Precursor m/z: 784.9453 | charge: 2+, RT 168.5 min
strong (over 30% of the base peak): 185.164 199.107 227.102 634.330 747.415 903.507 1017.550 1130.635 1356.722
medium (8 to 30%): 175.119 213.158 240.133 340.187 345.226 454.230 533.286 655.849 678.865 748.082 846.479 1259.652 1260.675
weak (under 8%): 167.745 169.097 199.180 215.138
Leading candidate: VIPELNGVLTGMAVR
Certainty: firm, 99%
Modifications: none
Elemental formula: C69H121N19O20S
Monoisotopic mass: 1567.8756 Da
Intensity explained: 91%
Bond coverage: 10 of 14
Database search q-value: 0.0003
Order not shown by the fragments: V1-I2, P3-E4, G11-M12, A13-V14
Matched peaks: 175.119 is y1, 185.164 is a2, 199.107 is internal PE-CO, 213.158 is b2, 215.138 is internal LT, 227.102 is internal PE, 340.187 is internal IPE, 345.226 is y3, 454.230 is internal PELN, 533.286 is y5, 634.330 is y6, 678.865 is y13²⁺, 747.415 is y7, 846.479 is y8, 903.507 is y9, 1017.550 is y10, 1130.635 is y11, 1356.722 is y13

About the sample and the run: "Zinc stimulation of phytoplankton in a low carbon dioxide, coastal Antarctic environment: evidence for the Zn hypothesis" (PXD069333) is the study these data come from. Conditions of this sample: organism: marine phytoplankton community (marine metagenome); material: seawater particulate biomass on GFF filter; setting: coastal Antarctic surface ocean, shipboard incubation; treatment: unamended control. Peptides were produced with trypsin as the protease. These spectra were measured on Orbitrap Fusion.